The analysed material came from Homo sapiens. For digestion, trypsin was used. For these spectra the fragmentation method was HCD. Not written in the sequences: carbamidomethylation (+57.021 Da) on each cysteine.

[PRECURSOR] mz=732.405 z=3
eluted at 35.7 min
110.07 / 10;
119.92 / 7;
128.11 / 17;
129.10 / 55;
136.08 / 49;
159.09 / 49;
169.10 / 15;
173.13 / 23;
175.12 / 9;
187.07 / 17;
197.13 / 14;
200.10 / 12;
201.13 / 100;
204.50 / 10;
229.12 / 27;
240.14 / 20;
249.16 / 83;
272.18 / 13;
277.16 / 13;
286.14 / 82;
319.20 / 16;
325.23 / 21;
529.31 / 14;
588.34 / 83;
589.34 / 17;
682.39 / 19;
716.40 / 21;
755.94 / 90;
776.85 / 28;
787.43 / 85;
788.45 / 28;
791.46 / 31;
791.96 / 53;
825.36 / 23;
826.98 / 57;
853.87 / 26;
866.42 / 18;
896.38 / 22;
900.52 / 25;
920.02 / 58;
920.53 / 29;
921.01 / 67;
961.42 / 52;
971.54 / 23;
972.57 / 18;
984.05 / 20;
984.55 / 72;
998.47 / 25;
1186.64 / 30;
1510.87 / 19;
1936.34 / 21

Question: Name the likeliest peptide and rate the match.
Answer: VQ(+0.98)GAWAAPVKSQAIAQPATTAK, secure

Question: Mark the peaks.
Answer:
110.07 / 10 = n/a;
119.92 / 7 = n/a;
128.11 / 17 = n/a;
129.10 / 55 = y1-H2O;
136.08 / 49 = n/a;
159.09 / 49 = imm(W);
169.10 / 15 = int. AP;
173.13 / 23 = n/a;
175.12 / 9 = n/a;
187.07 / 17 = int. Q(+0.98)G;
197.13 / 14 = int. PV;
200.10 / 12 = int. QA;
201.13 / 100 = a2;
204.50 / 10 = n/a;
229.12 / 27 = b2;
240.14 / 20 = int. AAP;
249.16 / 83 = n/a;
272.18 / 13 = n/a;
277.16 / 13 = n/a;
286.14 / 82 = b3;
319.20 / 16 = y3;
325.23 / 21 = int. PVK;
529.31 / 14 = n/a;
588.34 / 83 = y6;
589.34 / 17 = n/a;
682.39 / 19 = n/a;
716.40 / 21 = y7;
755.94 / 90 = y15(2+);
776.85 / 28 = n/a;
787.43 / 85 = y8;
788.45 / 28 = n/a;
791.46 / 31 = y16(2+);
791.96 / 53 = y16(2+) 13C;
825.36 / 23 = n/a;
826.98 / 57 = y17(2+);
853.87 / 26 = n/a;
866.42 / 18 = n/a;
896.38 / 22 = n/a;
900.52 / 25 = y9;
920.02 / 58 = y18(2+);
920.53 / 29 = n/a;
921.01 / 67 = n/a;
961.42 / 52 = n/a;
971.54 / 23 = n/a;
972.57 / 18 = n/a;
984.05 / 20 = y20(2+);
984.55 / 72 = n/a;
998.47 / 25 = n/a;
1186.64 / 30 = y12;
1510.87 / 19 = y15;
1936.34 / 21 = n/a